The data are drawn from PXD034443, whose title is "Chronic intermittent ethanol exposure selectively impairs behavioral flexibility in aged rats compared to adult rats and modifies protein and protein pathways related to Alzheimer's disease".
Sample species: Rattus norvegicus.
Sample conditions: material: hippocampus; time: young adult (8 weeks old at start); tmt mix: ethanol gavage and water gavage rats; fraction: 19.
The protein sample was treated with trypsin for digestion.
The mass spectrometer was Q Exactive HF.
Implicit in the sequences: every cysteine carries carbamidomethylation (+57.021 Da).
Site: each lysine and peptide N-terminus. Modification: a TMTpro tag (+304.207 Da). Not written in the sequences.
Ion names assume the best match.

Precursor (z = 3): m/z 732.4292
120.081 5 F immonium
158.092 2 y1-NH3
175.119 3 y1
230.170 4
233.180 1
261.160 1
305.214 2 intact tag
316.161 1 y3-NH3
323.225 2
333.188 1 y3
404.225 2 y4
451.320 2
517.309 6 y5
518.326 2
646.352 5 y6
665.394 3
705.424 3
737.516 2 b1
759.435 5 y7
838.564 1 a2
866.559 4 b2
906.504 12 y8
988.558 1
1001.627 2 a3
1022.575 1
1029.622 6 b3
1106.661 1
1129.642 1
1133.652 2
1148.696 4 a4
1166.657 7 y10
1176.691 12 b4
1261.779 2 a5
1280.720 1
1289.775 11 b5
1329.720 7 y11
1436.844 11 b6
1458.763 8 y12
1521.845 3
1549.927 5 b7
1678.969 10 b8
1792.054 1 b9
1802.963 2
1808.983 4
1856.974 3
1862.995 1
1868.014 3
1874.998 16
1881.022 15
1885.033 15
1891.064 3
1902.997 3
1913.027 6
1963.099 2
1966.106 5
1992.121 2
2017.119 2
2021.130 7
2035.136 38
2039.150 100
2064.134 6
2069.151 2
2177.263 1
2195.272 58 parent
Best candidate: KEYFIFLELATGR
Estimated confidence: 99%
Modifications: only the fixed ones
Elemental formula: C92[13C]14H165N19[15N]4O26
Precursor error: +0.5 ppm
Matched intensity: 43%
Backbone bonds with an ion: 11 of 12
Organism: Rattus norvegicus
Observed mass: 2194.266 Da